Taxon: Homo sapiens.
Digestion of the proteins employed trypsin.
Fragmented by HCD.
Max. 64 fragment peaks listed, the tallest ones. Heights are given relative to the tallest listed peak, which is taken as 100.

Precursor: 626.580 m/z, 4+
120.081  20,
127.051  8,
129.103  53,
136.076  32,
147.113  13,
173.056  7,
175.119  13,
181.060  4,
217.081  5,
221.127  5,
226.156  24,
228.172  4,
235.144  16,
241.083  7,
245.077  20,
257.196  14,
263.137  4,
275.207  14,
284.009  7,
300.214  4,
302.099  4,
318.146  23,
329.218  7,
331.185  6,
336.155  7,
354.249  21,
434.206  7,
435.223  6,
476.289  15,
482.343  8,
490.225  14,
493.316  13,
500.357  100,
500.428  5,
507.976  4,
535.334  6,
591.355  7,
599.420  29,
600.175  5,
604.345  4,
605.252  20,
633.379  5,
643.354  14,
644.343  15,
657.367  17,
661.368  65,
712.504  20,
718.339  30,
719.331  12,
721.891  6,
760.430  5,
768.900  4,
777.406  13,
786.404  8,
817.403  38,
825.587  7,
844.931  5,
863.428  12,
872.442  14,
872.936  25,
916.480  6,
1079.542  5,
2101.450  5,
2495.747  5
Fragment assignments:
147.113 y1 +K
275.207 y2 +K
500.357 y4 +PK
599.420 y5 +V
300.214 y5 2+
712.504 y6 +I
825.587 y7 +I
535.334 y9 2+ +DE
657.367 y11 2+ +DE
721.891 y12 2+ +E
786.404 y13 2+ +E
872.442 y15 2+ +GD
228.172 b2 +KV
329.218 b3 +T
476.289 b4 +F
604.345 b5 +Q
661.368 b6 +G
331.185 b6 2+
760.430 b7 +V
129.103 y1-H2O
257.196 y2-H2O
482.343 y4-H2O
777.406 y13-H2O 2+
863.428 y15-H2O 2+
1079.542 y19-NH3 2+
643.354 b6-H2O
644.343 b6-NH3
173.056 int. GD
217.081 int. DE-CO
226.156 int. PK
245.077 int. DE
302.099 int. GDE
354.249 int. PKK
120.081 immonium F
872.936 y15 2+ isotope
Peptide matches: {"KVTFQGVGDEEDEDEIIVPKKK": "almost certain, 99%"}
PTMs: none
Chemical formula: C110H179N27O39
Calculated mass: 2502.2853 Da
Intensity explained: 66%
Backbone bonds with an ion: 16 of 21
Source protein: CD2 antigen cytoplasmic tail-binding protein 2 (CD2BP2, O95400)
Position in protein: 5-26
Organism: Homo sapiens
Neutral mass: 2502.291 Da
Order not fixed by the main ion series: K1-V2, G8-D9, D12-E13, D14-E15, P19-K20